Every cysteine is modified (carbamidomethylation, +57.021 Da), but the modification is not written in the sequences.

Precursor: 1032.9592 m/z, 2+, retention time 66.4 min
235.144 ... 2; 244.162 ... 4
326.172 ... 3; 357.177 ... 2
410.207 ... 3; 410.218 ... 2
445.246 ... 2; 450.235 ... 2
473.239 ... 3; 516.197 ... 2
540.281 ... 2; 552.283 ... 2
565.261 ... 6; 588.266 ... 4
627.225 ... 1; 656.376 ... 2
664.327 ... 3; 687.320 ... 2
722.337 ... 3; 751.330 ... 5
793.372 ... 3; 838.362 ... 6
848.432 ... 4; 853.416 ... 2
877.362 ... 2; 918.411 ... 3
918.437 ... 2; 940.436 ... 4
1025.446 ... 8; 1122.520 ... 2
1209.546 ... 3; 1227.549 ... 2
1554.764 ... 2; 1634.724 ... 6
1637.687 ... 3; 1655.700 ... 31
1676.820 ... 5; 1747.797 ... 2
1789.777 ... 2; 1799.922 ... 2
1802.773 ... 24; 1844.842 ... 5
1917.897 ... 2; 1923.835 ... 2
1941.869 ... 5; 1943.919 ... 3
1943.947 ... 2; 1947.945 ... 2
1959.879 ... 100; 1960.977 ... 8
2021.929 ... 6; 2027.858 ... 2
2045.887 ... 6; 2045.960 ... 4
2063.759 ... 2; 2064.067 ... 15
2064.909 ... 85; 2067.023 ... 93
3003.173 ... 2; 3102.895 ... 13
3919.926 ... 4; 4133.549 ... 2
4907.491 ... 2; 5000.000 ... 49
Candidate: VYFPDDTSEAFEVDSSTR [confident]
PTMs: none; Molecular formula: C90H129N21O35; Theoretical neutral mass: 2063.8960 Da; Matched intensity: 30%; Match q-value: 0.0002; Observed mass: 2063.904 Da
Annotated peaks: 2064.909 (precursor), 1655.700 (y15), 1802.773 (y16), 565.261 (y5), 838.362 (b7), 940.436 (y8), 1209.546 (y11-H2O), 410.207 (b3), 664.327 (y6), 1637.687 (y15-H2O), 793.372 (y7), 1227.549 (y11), 235.144 (a2), 450.235 (y4), 1122.520 (y10-H2O)

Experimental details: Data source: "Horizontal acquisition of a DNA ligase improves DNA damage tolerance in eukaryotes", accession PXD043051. The origin of the sample is Adineta vaga. Conditions of this sample: material: whole animal soluble protein extract. The proteins underwent trypsin digestion. Data were collected on timsTOF Pro.